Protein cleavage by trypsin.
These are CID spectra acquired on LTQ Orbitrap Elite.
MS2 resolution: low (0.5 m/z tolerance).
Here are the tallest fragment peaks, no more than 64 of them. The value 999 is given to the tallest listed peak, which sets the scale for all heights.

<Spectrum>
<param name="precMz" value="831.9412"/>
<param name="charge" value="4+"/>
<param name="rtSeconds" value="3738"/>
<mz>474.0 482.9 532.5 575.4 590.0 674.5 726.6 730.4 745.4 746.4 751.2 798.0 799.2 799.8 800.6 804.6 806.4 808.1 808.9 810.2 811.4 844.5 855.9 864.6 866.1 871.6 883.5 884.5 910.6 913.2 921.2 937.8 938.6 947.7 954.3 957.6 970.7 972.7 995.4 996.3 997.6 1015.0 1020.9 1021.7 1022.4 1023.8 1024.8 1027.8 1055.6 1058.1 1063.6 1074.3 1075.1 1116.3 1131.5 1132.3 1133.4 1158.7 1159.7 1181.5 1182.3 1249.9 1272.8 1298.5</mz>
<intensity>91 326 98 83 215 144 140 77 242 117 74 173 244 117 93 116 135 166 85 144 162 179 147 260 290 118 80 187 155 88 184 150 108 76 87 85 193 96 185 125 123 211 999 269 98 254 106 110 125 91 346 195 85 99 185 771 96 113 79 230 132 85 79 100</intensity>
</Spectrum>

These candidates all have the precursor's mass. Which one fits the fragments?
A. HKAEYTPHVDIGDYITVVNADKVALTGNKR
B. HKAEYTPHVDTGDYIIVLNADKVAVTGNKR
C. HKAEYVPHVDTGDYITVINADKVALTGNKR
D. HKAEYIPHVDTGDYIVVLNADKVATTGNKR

Answer B: HKAEYTPHVDTGDYIIVLNADKVAVTGNKR. Matched b and y ions: 19 for A, 32 for B, 15 for C and 10 for D.

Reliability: high
Peak assignments: [(482.9, "b8²⁺"), (532.5, "b9²⁺"), (575.4, "y5"), (590.0, "b10²⁺"), (674.5, "y6"), (726.6, "b13²⁺"), (730.4, "b6"), (745.4, "y7"), (746.4, "y7 M+1"), (799.8, "y15²⁺"), (808.1, "b14²⁺"), (844.5, "y8"), (864.6, "b15²⁺"), (921.2, "b16²⁺"), (937.8, "y17²⁺"), (970.7, "b17²⁺"), (972.7, "y9"), (995.4, "y18²⁺"), (1020.9, "y28³⁺"), (1023.8, "y19²⁺"), (1063.6, "b9"), (1074.3, "y20²⁺"), (1158.7, "y11"), (1159.7, "y11 M+1"), (1181.5, "y22²⁺"), (1249.9, "y23²⁺"), (1272.8, "y12"), (1298.5, "y24²⁺")]